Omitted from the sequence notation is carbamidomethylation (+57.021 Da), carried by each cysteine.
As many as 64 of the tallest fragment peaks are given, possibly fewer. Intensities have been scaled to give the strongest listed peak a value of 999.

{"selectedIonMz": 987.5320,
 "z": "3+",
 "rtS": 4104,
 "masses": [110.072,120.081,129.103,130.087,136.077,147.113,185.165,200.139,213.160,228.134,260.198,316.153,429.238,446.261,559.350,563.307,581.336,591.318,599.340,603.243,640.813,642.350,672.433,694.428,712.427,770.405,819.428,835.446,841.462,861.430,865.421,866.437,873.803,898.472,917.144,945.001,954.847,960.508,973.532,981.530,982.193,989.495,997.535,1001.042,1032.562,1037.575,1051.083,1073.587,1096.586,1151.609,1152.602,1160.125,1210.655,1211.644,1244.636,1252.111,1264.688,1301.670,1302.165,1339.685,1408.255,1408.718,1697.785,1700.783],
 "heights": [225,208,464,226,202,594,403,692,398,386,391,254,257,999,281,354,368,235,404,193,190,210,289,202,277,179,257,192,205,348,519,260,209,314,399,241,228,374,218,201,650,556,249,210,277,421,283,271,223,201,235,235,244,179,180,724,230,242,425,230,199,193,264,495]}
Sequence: VLEDGKQQVQVVGLQEHLVNSADDVIK
Confidence: confident, 99%
Modified residues: none
Monoisotopic mass: 2959.5615 Da
Source protein: Kinesin-like protein KIF2C (KIF2C, Q99661)
Residues: 421-447
Taxon: Homo sapiens
Neutral mass: 2959.574 Da
Explained peaks: 110.072 is imm. H, 129.103 is y1-H2O, 130.087 is y1-NH3, 147.113 is y1, 185.165 is a2, 213.160 is b2, 260.198 is y2, 563.307 is b10++, 642.350 is b6, 770.405 is b7, 819.428 is y15++, 861.430 is y8, 873.803 is y24+++, 898.472 is b8, 960.508 is y9, 973.532 is y18-H2O++, 981.530 is prec-H2O+++, 997.535 is b9, 1001.042 is b18++, 1073.587 is y10, 1151.609 is y21-NH3++, 1160.125 is y21++, 1210.655 is y11, 1301.670 is b24++, 1302.165 is b24++ 13C, 1339.685 is y12

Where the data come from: This sample is of Homo sapiens origin. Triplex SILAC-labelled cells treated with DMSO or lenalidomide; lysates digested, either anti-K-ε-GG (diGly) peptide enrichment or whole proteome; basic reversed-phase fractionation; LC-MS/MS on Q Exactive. Conditions of this sample: extract: whole proteome; method: triplex SILAC (light/medium/heavy), basic reversed-phase fractionation, Q Exactive; silac mix: light DMSO, medium lenalidomide 1 uM, heavy lenalidomide 10 uM; fraction: 07. Protease for the digest: trypsin. Acquired with HCD fragmentation.